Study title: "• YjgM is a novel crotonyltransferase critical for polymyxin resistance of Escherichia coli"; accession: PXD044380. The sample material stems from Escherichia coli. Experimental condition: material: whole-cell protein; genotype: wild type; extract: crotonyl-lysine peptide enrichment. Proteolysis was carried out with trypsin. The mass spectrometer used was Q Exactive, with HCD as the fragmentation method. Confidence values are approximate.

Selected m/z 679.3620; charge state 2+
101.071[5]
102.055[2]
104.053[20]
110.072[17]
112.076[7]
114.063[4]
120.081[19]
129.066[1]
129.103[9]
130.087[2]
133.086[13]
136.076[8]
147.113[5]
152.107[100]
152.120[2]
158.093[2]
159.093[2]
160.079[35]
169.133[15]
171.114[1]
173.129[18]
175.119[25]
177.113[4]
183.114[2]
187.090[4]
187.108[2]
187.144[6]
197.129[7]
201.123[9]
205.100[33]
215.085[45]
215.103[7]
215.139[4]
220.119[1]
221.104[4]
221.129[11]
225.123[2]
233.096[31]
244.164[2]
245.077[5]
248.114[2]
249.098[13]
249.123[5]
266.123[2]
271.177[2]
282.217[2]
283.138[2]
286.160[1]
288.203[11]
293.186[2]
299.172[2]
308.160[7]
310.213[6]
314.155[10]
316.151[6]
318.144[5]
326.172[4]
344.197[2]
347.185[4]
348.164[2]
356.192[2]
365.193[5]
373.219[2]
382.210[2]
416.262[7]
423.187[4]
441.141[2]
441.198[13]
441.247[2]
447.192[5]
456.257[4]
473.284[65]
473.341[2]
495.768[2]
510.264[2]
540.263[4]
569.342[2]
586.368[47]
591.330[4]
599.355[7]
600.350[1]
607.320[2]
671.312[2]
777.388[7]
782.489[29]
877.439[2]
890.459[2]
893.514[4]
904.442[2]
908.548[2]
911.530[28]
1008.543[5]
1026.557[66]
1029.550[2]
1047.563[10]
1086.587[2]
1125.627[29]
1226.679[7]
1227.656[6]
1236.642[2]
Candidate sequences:
  MTVDEK(+68.03)IGQLR	high, 99%
Chemical formula: C58H100N16O19S; Error: +1.7 ppm; Bonds covered: 10 of 10; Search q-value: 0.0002; Protein match: Periplasmic beta-glucosidase (bglX, P33363); Position in protein: 45-55; Observed mass: 1356.709 Da; Residues whose order the peaks leave open: none
Assignments: {"175.119": "y_1", "288.203": "y_2", "416.262": "y_3", "473.284": "y_4", "586.368": "y_5", "782.489": "y_6", "911.530": "y_7", "1026.557": "y_8", "1125.627": "y_9", "1226.679": "y_10", "233.096": "b_2", "447.192": "b_4", "158.093": "y_1-NH3", "271.177": "y_2-NH3", "456.257": "y_4-NH3", "569.342": "y_5-NH3", "893.514": "y_7-H2O", "1008.543": "y_8-H2O", "215.085": "b_2-H2O", "314.155": "b_3-H2O", "205.100": "a_2", "171.114": "int. IG", "173.129": "int. TV-CO", "183.114": "int. TV-H2O", "187.108": "int. VD-CO", "201.123": "int. TV", "215.103": "int. VD", "245.077": "int. DE", "282.217": "int. K(+68.03)I-CO", "299.172": "int. IGQ", "308.160": "int. EK(+68.03)-H2O", "310.213": "int. K(+68.03)I", "316.151": "int. TVD", "326.172": "int. EK(+68.03)", "423.187": "int. DEK(+68.03)-H2O", "441.198": "int. DEK(+68.03)", "540.263": "int. VDEK(+68.03)", "101.071": "imm Q", "102.055": "imm E", "104.053": "imm M"}